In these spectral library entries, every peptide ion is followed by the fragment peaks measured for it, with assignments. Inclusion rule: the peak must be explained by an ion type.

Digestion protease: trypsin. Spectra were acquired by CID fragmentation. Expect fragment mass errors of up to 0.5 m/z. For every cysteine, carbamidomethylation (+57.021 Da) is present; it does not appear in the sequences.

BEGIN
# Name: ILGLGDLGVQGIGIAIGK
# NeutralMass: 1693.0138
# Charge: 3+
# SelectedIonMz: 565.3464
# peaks
204.04|16 "y2"
317.07|15 "y3"
388.12|18 "y4"
419.77|68 "b9^2"
428.72|67 "y9^2"
483.79|30 "b10^2"
501.04|24 "y5"
506.43|15 "y11^2"
512.33|39 "b11^2"
558.15|100 "y6"
559.17|33 "y6 iso1"
597.10|17 "b13^2"
649.35|16 "y14^2"
653.81|29 "b14^2"
689.44|70 "b15^2"
728.30|36 "y8"
729.35|20 "y8 iso1"
734.33|40 "y16^2"
739.24|21 "b8"
745.93|72 "b16^2"
838.22|21 "b9"
1023.25|30 "b11"
END
Chance of being right: 99%

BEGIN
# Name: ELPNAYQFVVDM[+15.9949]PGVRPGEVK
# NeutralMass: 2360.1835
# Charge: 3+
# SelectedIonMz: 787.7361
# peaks
670.32|3 "b6-H2O"
707.24|100 "y19^3"
837.41|5 "y15^2"
1059.91|9 "y19^2"
END
Chance of being right: 99%